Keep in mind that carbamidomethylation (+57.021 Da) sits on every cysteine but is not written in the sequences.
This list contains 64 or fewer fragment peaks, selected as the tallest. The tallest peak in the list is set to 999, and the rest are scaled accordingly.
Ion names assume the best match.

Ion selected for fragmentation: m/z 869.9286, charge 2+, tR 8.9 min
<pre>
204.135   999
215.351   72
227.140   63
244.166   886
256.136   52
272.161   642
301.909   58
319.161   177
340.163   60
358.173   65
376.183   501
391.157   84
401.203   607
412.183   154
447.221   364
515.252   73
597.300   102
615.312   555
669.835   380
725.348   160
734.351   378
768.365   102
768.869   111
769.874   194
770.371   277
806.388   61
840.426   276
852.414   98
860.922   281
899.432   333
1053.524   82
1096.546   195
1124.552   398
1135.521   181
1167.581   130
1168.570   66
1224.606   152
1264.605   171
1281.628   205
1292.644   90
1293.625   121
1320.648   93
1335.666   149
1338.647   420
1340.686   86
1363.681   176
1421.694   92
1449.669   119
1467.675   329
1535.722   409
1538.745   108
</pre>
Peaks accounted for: 204.135 is y2, 319.161 is y3, 376.183 is y4, 447.221 is y5, 615.312 is y7, 840.426 is y10, 1167.581 is y14, 1224.606 is y15, 1281.628 is y16, 1338.647 is y17, 669.835 is y17^2, 1467.675 is y18, 734.351 is y18^2, 1538.745 is y19, 769.874 is y19^2, 272.161 is b2, 401.203 is b3, 515.252 is b5, 899.432 is b10, 1053.524 is b12, 1124.552 is b13, 1292.644 is b15, 1363.681 is b16, 1535.722 is b18, 768.365 is b18^2, 358.173 is y4-H2O, 597.300 is y7-H2O, 725.348 is y9-H2O, 1264.605 is y16-NH3, 1320.648 is y17-H2O, 1449.669 is y18-H2O, 244.166 is a2, 1096.546 is a13, 860.922 is precursor-H2O^2, 412.183 is internal PAAGD, 768.869 is b18^2+i, 770.371 is y19^2+i
Assignment: K(+72.02)AEGGGGGGRPGAPAAGDGK
Chance of being right: 0.75
Not ruled out: none
Measured neutral mass: 1737.843 Da

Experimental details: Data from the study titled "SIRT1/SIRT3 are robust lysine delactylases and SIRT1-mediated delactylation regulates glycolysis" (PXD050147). Sampled organism(s): Homo sapiens. Sample details: strain: HepG2; material: cells; health: hepatoblastoma; genotype: SIRT1 knockout; extract: lysine lactylation peptide enrichment (pan anti-Kla). The peptides come from proteins digested with trypsin. How were the spectra acquired? On Q Exactive HF, using HCD.